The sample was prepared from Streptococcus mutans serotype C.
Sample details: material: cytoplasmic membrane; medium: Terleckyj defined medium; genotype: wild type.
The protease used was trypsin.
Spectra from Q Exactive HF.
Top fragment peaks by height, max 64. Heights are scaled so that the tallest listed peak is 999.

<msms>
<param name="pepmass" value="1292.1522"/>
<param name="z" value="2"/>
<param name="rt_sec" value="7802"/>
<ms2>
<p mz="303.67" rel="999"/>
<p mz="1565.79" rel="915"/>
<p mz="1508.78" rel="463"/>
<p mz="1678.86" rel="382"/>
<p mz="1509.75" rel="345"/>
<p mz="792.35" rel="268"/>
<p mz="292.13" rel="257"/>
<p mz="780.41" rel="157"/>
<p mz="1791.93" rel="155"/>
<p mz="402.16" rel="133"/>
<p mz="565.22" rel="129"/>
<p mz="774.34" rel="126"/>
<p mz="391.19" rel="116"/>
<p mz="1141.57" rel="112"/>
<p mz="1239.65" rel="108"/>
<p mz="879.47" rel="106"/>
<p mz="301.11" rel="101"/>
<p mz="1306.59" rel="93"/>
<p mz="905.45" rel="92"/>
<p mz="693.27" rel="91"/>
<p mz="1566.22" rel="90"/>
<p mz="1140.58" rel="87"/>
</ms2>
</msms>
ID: TDGQYQVIIGPGDVNFVYDEIIK (fairly high)
Mods: none
Formula: C118H179N27O38
Precursor mass error: -0.2 ppm
Bonds covered: 11 of 22
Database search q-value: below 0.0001
Protein match: PTS system sucrose-specific EIIBCA component (scrA, P12655)
Residues: 56-78
Protein's organism: Streptococcus mutans
Observed mass: 2582.290 Da
Stretches of unproven order: T1-Q4, P11-D13, N15-F16, Y18-K23
Fragment matches: 292.13 -> QY internal; 301.11 -> DGQ internal; 391.19 -> YQV internal; 402.16 -> b4+; 565.22 -> b5+; 693.27 -> b6+; 774.34 -> b7-H2O+; 780.41 -> y6+; 792.35 -> b7+; 879.47 -> y7+; 905.45 -> b8+; 1140.58 -> y9+; 1239.65 -> y10+; 1508.78 -> y13+; 1565.79 -> y14+; 1678.86 -> y15+; 1791.93 -> y16+